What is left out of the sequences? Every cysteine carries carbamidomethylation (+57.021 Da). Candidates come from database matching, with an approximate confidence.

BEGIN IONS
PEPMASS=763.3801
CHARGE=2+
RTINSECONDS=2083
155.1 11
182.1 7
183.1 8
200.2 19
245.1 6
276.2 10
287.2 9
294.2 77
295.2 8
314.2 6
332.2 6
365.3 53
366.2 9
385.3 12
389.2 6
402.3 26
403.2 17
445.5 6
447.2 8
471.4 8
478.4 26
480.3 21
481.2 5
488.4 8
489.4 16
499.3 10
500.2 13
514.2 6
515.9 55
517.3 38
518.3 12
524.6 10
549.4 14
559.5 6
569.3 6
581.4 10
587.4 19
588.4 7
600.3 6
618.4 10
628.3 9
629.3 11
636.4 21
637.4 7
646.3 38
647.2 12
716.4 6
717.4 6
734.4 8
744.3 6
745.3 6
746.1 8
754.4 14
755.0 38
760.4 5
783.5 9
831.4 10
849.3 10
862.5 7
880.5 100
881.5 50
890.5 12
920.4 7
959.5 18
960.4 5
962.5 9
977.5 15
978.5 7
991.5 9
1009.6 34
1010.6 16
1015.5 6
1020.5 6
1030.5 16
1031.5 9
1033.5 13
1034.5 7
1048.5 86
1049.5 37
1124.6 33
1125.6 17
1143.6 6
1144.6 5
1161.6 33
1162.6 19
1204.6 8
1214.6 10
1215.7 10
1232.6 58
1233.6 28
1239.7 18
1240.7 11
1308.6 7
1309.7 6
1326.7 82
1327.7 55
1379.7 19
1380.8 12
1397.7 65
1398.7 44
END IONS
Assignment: KASDDEPFSALAFK
ID confidence: near certain
Formula: C69H104N16O23; Monoisotopic mass: 1524.7460 Da; Precursor mass error: -0.2 ppm; Explained intensity: 77%; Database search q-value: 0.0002; Precursor neutral mass: 1524.746 Da; Order not shown by the fragments: none
Peaks accounted for:
880.5  y8
1048.5  b10
1326.7  y12
294.2  y2
1397.7  y13
1232.6  b12
1327.7  y12 M+1
365.3  y3
881.5  y8 M+1
1398.7  y13 M+1
517.3  b5
646.3  b6
1049.5  b10 M+1
1009.6  y9
1161.6  b11
1124.6  y10
1233.6  b12 M+1
402.3  b4
478.4  y4
636.4  y6
1379.7  b13
200.2  b2
1162.6  b11 M+1
959.5  b9-H2O
1239.7  y11
1125.6  y10 M+1
1010.6  y9 M+1
1030.5  b10-H2O
489.4  a5 or b9^2
977.5  b9
754.4  p-H2O^2
549.4  y5
500.2  b5-NH3
890.5  b8
518.3  b5 M+1
647.2  b6 M+1
385.3  b4-NH3
1380.8  b13 M+1
1240.7  y11 M+1
629.3  b6-NH3
618.4  a6 or y6-H2O
276.2  y2-H2O
1215.7  b12-NH3
1214.6  b12-H2O
581.4  b11^2
499.3  b5-H2O
783.5  y7
287.2  b3
366.2  y3 M+1
628.3  b6-H2O
1204.6  a12
183.1  b2-NH3
978.5  b9 M+1
182.1  b2-H2O
1308.6  y12-H2O
637.4  y6 M+1
1143.6  b11-H2O
1020.5  a10

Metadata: An anaerobic enrichment culture dominated by Acetobacterium wieringae (with a minor Comamonas sp.) was grown on H2/bicarbonate with or without isoprene to find proteins involved in isoprene reduction to methylbutene. Label-free comparative metaproteomics of replicate cultures from both conditions was combined with metagenome-assembled genomes. Conditions of this sample: organism: enrichment culture (Acetobacterium wieringae and Comamonas sp.); material: cells; medium: H2/bicarbonate minimal medium; treatment: isoprene; time: 10 days. For digestion, trypsin was used. Measured on Orbitrap Fusion Lumos (HCD). Fragment m/z values are accurate only to about 0.5.